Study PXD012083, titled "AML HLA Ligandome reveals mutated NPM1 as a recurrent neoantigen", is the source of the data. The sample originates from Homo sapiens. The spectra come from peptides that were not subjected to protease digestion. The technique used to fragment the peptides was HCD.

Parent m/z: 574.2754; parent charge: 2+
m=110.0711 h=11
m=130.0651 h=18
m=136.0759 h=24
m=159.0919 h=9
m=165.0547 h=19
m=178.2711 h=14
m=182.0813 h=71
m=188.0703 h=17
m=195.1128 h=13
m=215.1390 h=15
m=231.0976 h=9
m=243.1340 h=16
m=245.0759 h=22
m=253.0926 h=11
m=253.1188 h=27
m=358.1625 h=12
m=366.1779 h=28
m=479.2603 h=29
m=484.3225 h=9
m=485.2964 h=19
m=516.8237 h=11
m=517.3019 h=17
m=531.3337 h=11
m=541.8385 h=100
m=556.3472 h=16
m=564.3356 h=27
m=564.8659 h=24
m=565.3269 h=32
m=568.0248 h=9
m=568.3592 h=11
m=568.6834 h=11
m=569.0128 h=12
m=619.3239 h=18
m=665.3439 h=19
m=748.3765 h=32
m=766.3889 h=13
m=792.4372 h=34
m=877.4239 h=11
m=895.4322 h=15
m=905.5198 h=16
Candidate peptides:
1) HDIIWTEAY	0.99
Modifications: none
Molecular formula: C54H74N12O16
Matched intensity: 36%
Source protein: Voltage-dependent calcium channel subunit alpha-2/delta-4 (CACNA2D4, Q7Z3S7)
Species: Homo sapiens
Residues whose order the peaks leave open: H1-D2
Matched peaks: 182.0813: y1+; 253.1188: y2+; 253.0926: b2+; 366.1779: b3+; 479.2603: b4+; 665.3439: b5+; 766.3889: b6+; 895.4322: b7+; 748.3765: b6-H2O+; 877.4239: b7-H2O+; 110.0711: imm(H); 136.0759: imm(Y); 159.0919: imm(W)